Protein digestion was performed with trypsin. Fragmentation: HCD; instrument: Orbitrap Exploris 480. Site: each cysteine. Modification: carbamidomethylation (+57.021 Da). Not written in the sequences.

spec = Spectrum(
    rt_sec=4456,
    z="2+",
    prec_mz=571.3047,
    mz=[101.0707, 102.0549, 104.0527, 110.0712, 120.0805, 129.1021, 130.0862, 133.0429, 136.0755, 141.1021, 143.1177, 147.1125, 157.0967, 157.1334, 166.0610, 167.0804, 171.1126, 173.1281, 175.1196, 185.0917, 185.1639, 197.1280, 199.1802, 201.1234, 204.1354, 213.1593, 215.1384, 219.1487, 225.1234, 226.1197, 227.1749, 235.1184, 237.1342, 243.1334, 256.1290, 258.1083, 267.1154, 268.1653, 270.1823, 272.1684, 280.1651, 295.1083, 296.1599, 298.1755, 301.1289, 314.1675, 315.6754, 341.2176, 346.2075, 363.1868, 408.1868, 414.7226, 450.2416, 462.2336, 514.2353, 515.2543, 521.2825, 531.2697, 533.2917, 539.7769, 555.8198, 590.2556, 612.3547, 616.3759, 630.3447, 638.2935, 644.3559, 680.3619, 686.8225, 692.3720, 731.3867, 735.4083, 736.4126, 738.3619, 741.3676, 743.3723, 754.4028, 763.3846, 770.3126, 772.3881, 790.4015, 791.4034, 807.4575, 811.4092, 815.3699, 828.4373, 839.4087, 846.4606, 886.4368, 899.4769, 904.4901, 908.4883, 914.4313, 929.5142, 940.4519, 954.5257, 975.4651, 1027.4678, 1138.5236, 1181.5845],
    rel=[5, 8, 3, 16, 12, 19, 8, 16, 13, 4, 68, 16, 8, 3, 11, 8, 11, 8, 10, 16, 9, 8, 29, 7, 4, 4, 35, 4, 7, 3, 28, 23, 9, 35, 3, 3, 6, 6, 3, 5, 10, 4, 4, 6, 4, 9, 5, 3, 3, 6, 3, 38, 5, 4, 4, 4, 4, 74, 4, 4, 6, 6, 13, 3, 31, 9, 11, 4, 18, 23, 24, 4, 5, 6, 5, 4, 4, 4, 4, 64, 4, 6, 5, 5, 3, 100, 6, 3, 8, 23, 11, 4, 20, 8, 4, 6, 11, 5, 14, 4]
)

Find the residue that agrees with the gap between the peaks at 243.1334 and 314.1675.
Gap 71.0341: alanine (A), residue mass 71.0371.

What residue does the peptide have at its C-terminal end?
R = arginine.

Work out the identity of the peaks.
  175.1196 y1 +R
  531.2697 y4 +PMQ
  644.3559 y5 +I
  731.3867 y6 +S
  828.4373 y7 +P
  414.7226 y7^2
  899.4769 y8 +A
  450.2416 y8^2
  243.1334 b2 +EL
  314.1675 b3 +A
  811.4092 y7-NH3
  225.1234 b2-H2O
  296.1599 b3-H2O
  102.0549 a1
  215.1384 a2
  256.1290 internal APS
  280.1651 internal PSI-H2O
  298.1755 internal PSI
  101.0707 imm Q
  104.0527 imm M

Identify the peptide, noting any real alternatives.
ELAPSIPMQR
P(correct): 99%
Other possibilities: none
Likely interfering peptide: GICCLRPQVPGLSEK, charge 3, m/z 571.97; its peaks: y1 147.1125, b2 171.1126, y3 363.1868, y5 533.2917, y6 630.3447, y9 954.5257, b10 1181.5845